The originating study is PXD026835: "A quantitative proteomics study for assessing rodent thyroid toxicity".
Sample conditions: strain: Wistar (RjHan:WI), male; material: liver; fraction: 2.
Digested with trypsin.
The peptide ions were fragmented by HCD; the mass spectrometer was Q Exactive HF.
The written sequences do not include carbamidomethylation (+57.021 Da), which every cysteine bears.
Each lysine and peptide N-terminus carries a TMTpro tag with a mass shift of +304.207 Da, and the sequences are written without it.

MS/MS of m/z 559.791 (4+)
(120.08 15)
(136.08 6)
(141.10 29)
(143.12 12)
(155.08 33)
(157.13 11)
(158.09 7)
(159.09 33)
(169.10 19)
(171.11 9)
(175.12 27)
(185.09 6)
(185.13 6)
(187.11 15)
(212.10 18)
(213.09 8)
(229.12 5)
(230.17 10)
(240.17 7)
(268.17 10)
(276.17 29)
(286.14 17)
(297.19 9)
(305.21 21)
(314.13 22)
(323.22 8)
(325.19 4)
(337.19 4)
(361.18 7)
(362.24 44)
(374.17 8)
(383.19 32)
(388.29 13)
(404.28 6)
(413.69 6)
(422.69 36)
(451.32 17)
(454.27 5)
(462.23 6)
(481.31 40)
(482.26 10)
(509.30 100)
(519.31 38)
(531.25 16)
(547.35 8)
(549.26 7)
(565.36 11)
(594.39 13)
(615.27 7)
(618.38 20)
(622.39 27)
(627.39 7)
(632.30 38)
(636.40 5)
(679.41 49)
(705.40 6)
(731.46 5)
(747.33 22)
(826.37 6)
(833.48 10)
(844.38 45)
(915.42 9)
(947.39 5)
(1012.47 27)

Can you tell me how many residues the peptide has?
Number of residues: 19.

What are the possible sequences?
GFIGPGIDVPAPDM[Oxidation]STGER, 90%

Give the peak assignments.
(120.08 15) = imm F
(136.08 6) = none
(141.10 29) = none
(143.12 12) = none
(155.08 33) = none
(157.13 11) = none
(158.09 7) = y_1-NH3
(159.09 33) = none
(169.10 19) = none
(171.11 9) = none
(175.12 27) = y_1
(185.09 6) = none
(185.13 6) = none
(187.11 15) = none
(212.10 18) = GPG internal
(213.09 8) = none
(229.12 5) = none
(230.17 10) = none
(240.17 7) = none
(268.17 10) = IGP internal
(276.17 29) = none
(286.14 17) = GID internal
(297.19 9) = none
(305.21 21) = intact tag
(314.13 22) = none
(323.22 8) = none
(325.19 4) = IGPG internal
(337.19 4) = none
(361.18 7) = y_3
(362.24 44) = b_1
(374.17 8) = none
(383.19 32) = PGID internal
(388.29 13) = none
(404.28 6) = none
(413.69 6) = none
(422.69 36) = none
(451.32 17) = none
(454.27 5) = none
(462.23 6) = y_4
(481.31 40) = a_2
(482.26 10) = PGIDV internal
(509.30 100) = b_2
(519.31 38) = none
(531.25 16) = y_5-H2O
(547.35 8) = none
(549.26 7) = y_5
(565.36 11) = none
(594.39 13) = a_3
(615.27 7) = none
(618.38 20) = none
(622.39 27) = b_3
(627.39 7) = none
(632.30 38) = y_6-CH4SO
(636.40 5) = none
(679.41 49) = b_4
(705.40 6) = none
(731.46 5) = none
(747.33 22) = y_7-CH4SO
(826.37 6) = none
(833.48 10) = b_6
(844.38 45) = y_8-CH4SO
(915.42 9) = y_9-CH4SO
(947.39 5) = none
(1012.47 27) = y_10-CH4SO

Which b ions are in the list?
b1, b2, b3, b4 and b6.

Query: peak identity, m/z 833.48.
Assignment for m/z 833.48: b_6, i.e. the first 6 residues (GFIGPG), charge 1+.

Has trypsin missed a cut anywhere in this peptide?
None were missed.